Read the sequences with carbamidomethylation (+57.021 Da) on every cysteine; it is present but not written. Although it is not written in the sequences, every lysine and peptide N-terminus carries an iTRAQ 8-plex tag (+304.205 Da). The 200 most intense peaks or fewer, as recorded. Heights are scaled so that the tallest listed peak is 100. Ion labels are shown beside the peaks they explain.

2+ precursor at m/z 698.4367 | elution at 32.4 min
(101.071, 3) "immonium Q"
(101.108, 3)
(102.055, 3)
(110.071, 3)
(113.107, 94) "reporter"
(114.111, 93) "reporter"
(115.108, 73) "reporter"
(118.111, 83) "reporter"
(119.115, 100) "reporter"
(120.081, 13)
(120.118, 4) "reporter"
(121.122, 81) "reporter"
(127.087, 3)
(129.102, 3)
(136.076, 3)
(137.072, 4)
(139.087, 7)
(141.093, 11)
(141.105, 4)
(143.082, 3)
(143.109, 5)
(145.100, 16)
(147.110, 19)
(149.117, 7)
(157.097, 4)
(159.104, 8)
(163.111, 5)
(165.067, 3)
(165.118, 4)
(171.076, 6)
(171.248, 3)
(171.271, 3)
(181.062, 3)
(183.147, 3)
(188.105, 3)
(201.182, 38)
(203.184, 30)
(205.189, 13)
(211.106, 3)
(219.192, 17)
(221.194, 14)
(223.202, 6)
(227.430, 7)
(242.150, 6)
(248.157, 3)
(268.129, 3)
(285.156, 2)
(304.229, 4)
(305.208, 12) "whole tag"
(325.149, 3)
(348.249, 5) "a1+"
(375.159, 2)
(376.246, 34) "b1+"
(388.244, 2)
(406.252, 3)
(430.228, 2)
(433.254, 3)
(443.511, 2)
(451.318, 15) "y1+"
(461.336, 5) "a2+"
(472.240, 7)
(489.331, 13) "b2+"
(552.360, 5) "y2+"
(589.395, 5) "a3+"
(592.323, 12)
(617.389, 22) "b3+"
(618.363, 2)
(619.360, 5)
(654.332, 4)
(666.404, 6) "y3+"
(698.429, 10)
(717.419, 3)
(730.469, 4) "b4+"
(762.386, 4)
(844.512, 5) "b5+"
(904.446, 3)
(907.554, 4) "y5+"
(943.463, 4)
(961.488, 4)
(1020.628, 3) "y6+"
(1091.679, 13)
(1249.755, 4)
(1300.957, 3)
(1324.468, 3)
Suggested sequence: ALQINTK, probability 0.99
Formula: C48[13C]14H110N16[15N]2O17
Mass error: -8.5 ppm
Explained intensity: 63%
Bonds covered: 6 of 6
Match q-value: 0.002
Precursor neutral mass: 1394.859 Da

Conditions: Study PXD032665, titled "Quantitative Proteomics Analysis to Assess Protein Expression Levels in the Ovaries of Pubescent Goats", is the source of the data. The sample was obtained from Capra hircus. The sample was digested using trypsin. The instrument was Q Exactive HF.